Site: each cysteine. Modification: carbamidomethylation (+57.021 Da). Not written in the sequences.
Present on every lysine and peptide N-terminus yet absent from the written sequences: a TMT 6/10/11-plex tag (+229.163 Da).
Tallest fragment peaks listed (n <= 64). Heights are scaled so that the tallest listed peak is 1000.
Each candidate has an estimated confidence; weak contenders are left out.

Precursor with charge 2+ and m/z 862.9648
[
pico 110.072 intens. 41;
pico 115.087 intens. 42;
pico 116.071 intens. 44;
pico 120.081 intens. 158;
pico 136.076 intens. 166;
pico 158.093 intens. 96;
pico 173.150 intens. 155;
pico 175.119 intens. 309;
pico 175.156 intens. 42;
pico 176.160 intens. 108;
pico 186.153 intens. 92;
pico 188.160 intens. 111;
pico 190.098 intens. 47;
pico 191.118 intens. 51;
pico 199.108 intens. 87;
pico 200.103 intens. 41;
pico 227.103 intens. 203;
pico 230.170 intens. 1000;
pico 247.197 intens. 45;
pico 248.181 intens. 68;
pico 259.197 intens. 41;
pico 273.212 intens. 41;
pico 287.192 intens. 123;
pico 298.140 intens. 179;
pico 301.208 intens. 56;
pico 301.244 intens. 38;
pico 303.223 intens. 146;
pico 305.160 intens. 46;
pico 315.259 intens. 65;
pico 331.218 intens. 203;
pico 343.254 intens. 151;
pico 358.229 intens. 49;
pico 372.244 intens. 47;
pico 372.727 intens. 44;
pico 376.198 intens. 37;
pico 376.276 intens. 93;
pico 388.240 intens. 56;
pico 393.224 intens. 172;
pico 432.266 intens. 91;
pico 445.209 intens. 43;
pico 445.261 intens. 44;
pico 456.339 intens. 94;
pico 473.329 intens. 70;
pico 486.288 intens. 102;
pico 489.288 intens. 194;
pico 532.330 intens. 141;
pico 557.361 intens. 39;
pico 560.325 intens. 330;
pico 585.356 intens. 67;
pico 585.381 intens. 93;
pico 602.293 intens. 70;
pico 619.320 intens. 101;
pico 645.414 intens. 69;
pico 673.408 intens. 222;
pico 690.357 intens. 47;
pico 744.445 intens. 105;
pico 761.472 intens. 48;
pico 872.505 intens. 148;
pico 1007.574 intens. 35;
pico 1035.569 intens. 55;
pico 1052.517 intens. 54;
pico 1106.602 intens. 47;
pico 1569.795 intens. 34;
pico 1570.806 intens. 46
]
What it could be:
  TTGALAQYAPEAFR (0.99)
PTMs: only the fixed ones | Mass error: +3.1 ppm | Backbone bonds with an ion: 11 of 13 | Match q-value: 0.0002
Annotation: {"y1": 175.119, "y3": 393.224, "y5": 619.320, "y6": 690.357, "y9": 1052.517, "b1": 331.218, "b2": 432.266, "b3": 489.288, "b4": 560.325, "b5": 673.408, "b6": 744.445, "b7": 872.505, "b8": 1035.569, "b9": 1106.602, "y1-NH3": 158.093, "y2-NH3": 305.160, "y3-NH3": 376.198, "y5-NH3": 602.293, "a1": 303.223, "a4": 532.330, "a5": 645.414, "a8": 1007.574, "internal-PE-CO": 199.108, "internal-AQ": 200.103, "internal-PE": 227.103, "internal-APE": 298.140, "internal-PEAF": 445.209, "immonium F": 120.081, "immonium Y": 136.076, "tag ion": 230.170}

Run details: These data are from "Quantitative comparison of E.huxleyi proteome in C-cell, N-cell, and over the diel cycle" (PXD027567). Organism: Emiliania huxleyi. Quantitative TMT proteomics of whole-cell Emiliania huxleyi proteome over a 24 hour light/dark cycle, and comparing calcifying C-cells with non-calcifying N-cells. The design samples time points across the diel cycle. Digestion of the proteins employed trypsin. Acquisition details: instrument Q Exactive HF, fragmentation HCD.